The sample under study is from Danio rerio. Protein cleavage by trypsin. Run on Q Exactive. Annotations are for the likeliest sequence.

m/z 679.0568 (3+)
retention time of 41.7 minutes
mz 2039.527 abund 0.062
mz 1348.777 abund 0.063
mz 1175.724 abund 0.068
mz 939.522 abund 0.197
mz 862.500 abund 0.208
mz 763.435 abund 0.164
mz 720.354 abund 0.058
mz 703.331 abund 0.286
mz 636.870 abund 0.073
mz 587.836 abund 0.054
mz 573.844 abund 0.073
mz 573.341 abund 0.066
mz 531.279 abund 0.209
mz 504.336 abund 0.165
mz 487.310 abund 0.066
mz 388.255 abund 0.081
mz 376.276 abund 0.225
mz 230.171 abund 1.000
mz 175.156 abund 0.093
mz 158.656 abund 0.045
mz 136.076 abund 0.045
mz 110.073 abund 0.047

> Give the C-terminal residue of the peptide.
Lysine, symbol K.

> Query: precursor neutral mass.
In daltons, 2034.149, from (m/z − 1.00728) × 3.

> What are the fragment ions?
230.171 is intact tag | 703.331 is b4 | 376.276 is y1 | 531.279 is b2 | 862.500 is y5 | 504.336 is y2 | 763.435 is y4 | 388.255 is a1 | 636.870 is b7 2+ | 487.310 is y2-NH3

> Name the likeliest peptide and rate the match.
[TMT6plex]-WDGDK[TMT6plex]LVC[Carbamidomethyl]VQK[TMT6plex]
How sure: secure

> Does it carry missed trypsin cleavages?
The number of missed sites is 1: after K5.

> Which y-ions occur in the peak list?
y1, y2, y4 and y5.